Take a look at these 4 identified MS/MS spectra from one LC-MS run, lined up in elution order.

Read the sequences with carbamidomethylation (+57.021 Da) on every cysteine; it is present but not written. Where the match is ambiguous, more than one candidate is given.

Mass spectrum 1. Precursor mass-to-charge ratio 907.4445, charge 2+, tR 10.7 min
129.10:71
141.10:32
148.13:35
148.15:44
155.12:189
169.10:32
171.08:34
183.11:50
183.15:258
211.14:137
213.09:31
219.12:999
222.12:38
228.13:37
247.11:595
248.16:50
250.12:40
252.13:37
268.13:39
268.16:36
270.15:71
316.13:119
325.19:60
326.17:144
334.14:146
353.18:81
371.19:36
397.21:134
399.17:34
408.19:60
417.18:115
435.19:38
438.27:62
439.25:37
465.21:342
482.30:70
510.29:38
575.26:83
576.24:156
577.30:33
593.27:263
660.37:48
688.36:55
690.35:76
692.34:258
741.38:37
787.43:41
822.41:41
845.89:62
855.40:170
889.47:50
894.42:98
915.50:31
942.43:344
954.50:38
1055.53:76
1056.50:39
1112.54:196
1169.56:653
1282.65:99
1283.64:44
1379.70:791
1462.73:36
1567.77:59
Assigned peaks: 248.16 [y(2) +TK]; 408.19 [y(3) +C]; 465.21 [y(4) +G]; 593.27 [y(5) +Q]; 692.34 [y(6) +V]; 855.40 [y(7) +Y]; 942.43 [y(8) +S]; 1055.53 [y(9) +L]; 1112.54 [y(10) +G]; 1169.56 [y(11) +G]; 1282.65 [y(12) +I]; 1379.70 [y(13) +P]; 690.35 [y(13)++]; 1567.77 [y(15) +ST]; 247.11 [b(2) +M[+15.9949]V]; 334.14 [b(3) +S]; 435.19 [b(4) +T]; 129.10 [y(1)-H2O]; 575.26 [y(5)-H2O]; 576.24 [y(5)-NH3]; 1462.73 [y(14)-H2O]; 183.11 [b(2)-CH4SO]; 270.15 [b(3)-CH4SO]; 316.13 [b(3)-H2O]; 371.19 [b(4)-CH4SO]; 417.18 [b(4)-H2O]; 219.12 [a(2)]; 183.15 [internal PI-CO]; 211.14 [internal PI]; 228.13 [internal VQ]; 268.16 [internal PIG]; 325.19 [internal PIGG]; 438.27 [internal PIGGL]
Peptide: M[+15.9949]VSTPIGGLSYVQGCTK
Conf.: 99%
Chemical formula: C77H128N20O26S2
Precursor mass error: -0.3 ppm
Share of listed intensity explained: 79%
Order taken from the database: M1-V2, T16-K17

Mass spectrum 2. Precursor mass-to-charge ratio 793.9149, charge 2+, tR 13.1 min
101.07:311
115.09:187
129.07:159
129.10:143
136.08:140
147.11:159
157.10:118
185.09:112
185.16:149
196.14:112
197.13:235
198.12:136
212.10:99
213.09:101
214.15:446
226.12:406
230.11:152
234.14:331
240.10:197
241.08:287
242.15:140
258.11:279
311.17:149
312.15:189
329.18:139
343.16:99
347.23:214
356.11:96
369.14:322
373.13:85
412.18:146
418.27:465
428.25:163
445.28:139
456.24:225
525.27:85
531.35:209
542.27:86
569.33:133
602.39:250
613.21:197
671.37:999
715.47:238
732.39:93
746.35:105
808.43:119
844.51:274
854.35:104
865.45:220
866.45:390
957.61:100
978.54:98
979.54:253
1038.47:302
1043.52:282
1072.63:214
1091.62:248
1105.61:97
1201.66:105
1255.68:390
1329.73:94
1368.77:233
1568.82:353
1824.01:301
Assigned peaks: 147.11 [y(1) +K]; 234.14 [y(2) +S]; 347.23 [y(3) +L]; 418.27 [y(4) +A]; 531.35 [y(5) +I]; 602.39 [y(6) +A]; 715.47 [y(7) +L]; 844.51 [y(8) +E]; 1072.63 [y(10) +DL]; 1201.66 [y(11) +E]; 1329.73 [y(12) +Q]; 258.11 [b(2) +QE]; 129.10 [y(1)-H2O]; 240.10 [b(2)-H2O]; 241.08 [b(2)-NH3]; 369.14 [b(3)-NH3]; 613.21 [b(5)-NH3]; 854.35 [b(7)-H2O]; 1038.47 [b(9)-H2O]; 101.07 [a(1)]; 230.11 [a(2)]; 373.13 [internal QED]
Peptide: QEQEDLELAIALSK
Conf.: 99%
Chemical formula: C68H115N17O26
Precursor mass error: -2.9 ppm
Share of listed intensity explained: 37%
Order taken from the database: Q1-E2, D5-L6

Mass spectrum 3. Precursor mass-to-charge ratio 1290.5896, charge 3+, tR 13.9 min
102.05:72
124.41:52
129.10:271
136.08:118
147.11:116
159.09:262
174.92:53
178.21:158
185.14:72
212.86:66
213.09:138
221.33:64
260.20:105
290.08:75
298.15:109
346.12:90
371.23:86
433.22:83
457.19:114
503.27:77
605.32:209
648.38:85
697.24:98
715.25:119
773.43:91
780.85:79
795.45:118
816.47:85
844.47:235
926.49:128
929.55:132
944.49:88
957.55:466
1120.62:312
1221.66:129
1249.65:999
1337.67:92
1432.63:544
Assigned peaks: 147.11 [y(1) +K]; 260.20 [y(2) +L]; 605.32 [y(5) +SEE]; 1432.63 [y(12)]; 433.22 [b(3) +RFE]; 773.43 [b(6) +IIN]; 844.47 [b(7) +A]; 957.55 [b(8) +I]; 1120.62 [b(9) +Y]; 1249.65 [b(10) +E]; 129.10 [y(1)-H2O]; 371.23 [y(3)-H2O]; 816.47 [a(7)]; 929.55 [a(8)]; 1221.66 [a(10)]; 213.09 [internal PD]; 290.08 [internal EC]; 346.12 [internal SEE]; 457.19 [internal EPTE]; 715.25 [internal PDEEDE]; 102.05 [Imm-E]; 136.08 [Imm-Y]; 159.09 [Imm-W]
Peptide: RFEIINAIYEPTEEECEWKPDEEDEISEELK
Conf.: 90%
Chemical formula: C169H253N39O63S
Precursor mass error: -1.1 ppm
Share of listed intensity explained: 78%
Order taken from the database: R1-E3, I4-N6, P11-K19, P20-I26, S27-E29

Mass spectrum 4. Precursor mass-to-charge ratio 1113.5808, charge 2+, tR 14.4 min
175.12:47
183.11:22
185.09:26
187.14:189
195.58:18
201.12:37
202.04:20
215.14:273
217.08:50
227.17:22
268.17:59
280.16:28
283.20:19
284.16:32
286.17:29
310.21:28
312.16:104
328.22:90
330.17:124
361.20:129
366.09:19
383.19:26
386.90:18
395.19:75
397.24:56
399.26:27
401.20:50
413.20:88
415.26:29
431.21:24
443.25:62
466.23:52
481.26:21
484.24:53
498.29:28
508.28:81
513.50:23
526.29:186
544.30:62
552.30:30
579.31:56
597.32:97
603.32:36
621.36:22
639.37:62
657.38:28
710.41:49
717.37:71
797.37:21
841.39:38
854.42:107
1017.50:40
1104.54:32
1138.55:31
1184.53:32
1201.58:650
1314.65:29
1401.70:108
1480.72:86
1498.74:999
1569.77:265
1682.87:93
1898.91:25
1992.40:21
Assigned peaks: 175.12 [y(1) +R]; 361.20 [y(2) +W]; 603.32 [y(4) +LE]; 717.37 [y(5) +N]; 854.42 [y(6) +H]; 1017.50 [y(7) +Y]; 1104.54 [y(8) +S]; 1201.58 [y(9) +P]; 1314.65 [y(10) +L]; 1401.70 [y(11) +S]; 1498.74 [y(12) +P]; 1569.77 [y(13) +A]; 1682.87 [y(14) +L]; 1898.91 [y(16) +SE]; 215.14 [b(2) +TI]; 328.22 [b(3) +L]; 415.26 [b(4) +S]; 544.30 [b(5) +E]; 657.38 [b(6) +L]; 1184.53 [y(9)-NH3]; 1480.72 [y(12)-H2O]; 310.21 [b(3)-H2O]; 397.24 [b(4)-H2O]; 526.29 [b(5)-H2O]; 639.37 [b(6)-H2O]; 710.41 [b(7)-H2O]; 187.14 [a(2)]; 183.11 [internal LS-H2O]; 185.09 [internal PS]; 201.12 [internal LS]; 217.08 [internal SE]; 227.17 [internal IL]; 312.16 [internal LSE-H2O]; 330.17 [internal LSE]; 401.20 [internal SELA]; 443.25 [internal ILSE]
Peptide: TILSELAPSLPSYHNLEWR
Conf.: 99%
Chemical formula: C102H156N26O30
Precursor mass error: -0.5 ppm
Share of listed intensity explained: 80%
Order taken from the database: T1-I2, L16-E17

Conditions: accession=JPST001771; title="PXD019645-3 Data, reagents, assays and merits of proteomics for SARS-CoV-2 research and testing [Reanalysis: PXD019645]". The sample: material: cells. The proteins underwent trypsin digestion. MS instrument: Orbitrap Fusion Lumos.